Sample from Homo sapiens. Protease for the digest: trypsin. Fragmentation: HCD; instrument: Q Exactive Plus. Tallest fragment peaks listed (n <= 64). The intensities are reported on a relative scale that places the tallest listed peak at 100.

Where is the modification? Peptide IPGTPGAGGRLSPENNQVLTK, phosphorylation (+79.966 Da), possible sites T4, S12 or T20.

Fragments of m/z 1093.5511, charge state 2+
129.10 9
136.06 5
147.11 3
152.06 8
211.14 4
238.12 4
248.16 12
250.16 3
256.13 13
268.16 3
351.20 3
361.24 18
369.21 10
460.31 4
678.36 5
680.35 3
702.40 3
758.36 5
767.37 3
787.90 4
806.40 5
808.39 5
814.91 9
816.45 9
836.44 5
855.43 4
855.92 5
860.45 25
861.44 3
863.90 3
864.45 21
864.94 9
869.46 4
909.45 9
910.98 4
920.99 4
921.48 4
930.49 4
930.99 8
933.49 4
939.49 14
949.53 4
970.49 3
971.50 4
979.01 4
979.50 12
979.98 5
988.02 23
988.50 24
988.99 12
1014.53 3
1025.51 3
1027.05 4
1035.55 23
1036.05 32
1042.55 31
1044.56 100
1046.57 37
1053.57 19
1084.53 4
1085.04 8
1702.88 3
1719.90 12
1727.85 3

The ion evidence from b4 at 369.21 and y17^2 at 909.45 matches a modified S12 and not a modification on T4. y2 at 248.16, y3 at 361.24 and y9 at 1042.55 can be explained by S12 but not by T20. Site assignment: S12 (IPGTPGAGGRLS(ph)PENNQVLTK).

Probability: 0.99
Explained peaks: 129.10: y1-H2O, 147.11: y1, 211.14: b2, 238.12: int. PGT-H2O, 248.16: y2, 250.16: b3-H2O, 256.13: int. PGT, 268.16: b3, 351.20: b4-H2O, 361.24: y3, 369.21: b4, 460.31: y4, 702.40: y6, 814.91: b17-H3PO4^2, 816.45: y7, 860.45: y17-H3PO4^2, 863.90: b17^2, 864.45: b18-H3PO4^2, 909.45: y17^2, 910.98: y18-H3PO4^2, 920.99: b19-H3PO4^2, 939.49: y19-H3PO4^2, 971.50: b20-H3PO4^2, 979.98: y19-NH3^2, 988.02: y20-H3PO4^2, 1025.51: y9-NH3, 1042.55: y9, 1044.56: precursor-H3PO4^2, 1046.57: b12-H3PO4, 1084.53: precursor-H2O^2, 1085.04: precursor-NH3^2, 1719.90: y17-H3PO4